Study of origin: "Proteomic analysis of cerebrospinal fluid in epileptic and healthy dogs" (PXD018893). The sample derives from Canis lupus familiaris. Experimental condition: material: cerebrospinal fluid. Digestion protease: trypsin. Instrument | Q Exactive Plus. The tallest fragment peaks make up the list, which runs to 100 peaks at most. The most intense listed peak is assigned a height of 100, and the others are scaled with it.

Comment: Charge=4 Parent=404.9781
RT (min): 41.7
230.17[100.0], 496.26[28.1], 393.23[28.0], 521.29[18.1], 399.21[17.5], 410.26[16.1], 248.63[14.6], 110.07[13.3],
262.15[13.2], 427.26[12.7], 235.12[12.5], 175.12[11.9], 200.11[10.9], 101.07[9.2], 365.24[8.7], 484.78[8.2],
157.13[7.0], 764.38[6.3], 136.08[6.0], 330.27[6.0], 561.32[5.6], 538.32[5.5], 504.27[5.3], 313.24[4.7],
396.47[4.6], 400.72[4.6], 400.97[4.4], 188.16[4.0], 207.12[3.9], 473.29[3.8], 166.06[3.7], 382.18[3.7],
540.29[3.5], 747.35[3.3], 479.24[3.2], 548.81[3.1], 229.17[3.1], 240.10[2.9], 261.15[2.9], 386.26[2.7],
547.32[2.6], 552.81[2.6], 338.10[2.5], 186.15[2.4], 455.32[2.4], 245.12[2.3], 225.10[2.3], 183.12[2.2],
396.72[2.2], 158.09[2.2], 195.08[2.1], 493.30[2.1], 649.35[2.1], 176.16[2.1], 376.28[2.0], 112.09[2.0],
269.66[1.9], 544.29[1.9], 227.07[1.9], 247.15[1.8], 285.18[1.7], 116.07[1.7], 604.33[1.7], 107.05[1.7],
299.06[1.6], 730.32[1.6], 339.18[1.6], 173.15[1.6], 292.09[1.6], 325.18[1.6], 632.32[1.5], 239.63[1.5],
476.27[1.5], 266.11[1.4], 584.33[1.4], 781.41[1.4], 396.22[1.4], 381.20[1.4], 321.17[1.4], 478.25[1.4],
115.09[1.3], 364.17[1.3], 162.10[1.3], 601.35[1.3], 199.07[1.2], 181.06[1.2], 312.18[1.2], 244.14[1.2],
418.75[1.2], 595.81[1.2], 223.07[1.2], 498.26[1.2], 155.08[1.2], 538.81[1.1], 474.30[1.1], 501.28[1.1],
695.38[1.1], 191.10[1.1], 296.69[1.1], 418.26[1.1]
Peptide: (+229.16)-YQQDK(+229.16)PHSR, 99%
Modified residues: a TMT 6/10/11-plex tag on the N-terminus and a TMT 6/10/11-plex tag on K5
Formula: C65[13C]8H115N19[15N]2O20
Precursor error: -0.2 ppm
Backbone bonds with an ion: 8 of 8
Taxon: Canis lupus
Residues whose order the peaks leave open: none
Fragment assignments:
cleaved tag: 230.17
y4: 496.26
b1: 393.23
b2: 521.29
y3: 399.21
y4++: 248.63
immonium H: 110.07
y2: 262.15
y5++: 427.26
internal-PH: 235.12
y1: 175.12
y3++: 200.11
immonium Q: 101.07
a1: 365.24
y6++: 484.78
b4: 764.38
immonium Y: 136.08
b5++: 561.32
b2-NH3: 504.27
precursor-NH3++++: 400.72
precursor-NH3++++ 13C: 400.97
internal-PH-CO: 207.12
y3-NH3: 382.18
y7-NH3++: 540.29
b4-NH3: 747.35
y4-NH3: 479.24
y7++: 548.81
b5-NH3++: 552.81
internal-K(+229.16)P: 455.32
y2-NH3: 245.12
internal-HS: 225.10
y1-NH3: 158.09
a2: 493.30
b3: 649.35
immonium R-NH3: 112.09
y5+++: 285.18
y8-NH3++: 604.33
b3-NH3: 632.32
y4-H2O++: 239.63
y6-NH3++: 476.27
y3-H2O: 381.20
y4-H2O: 478.25
internal-QDK(+229.16): 601.35
y2-H2O: 244.14
y5-NH3++: 418.75
y3-H2O++: 191.10
y5-H2O++: 418.26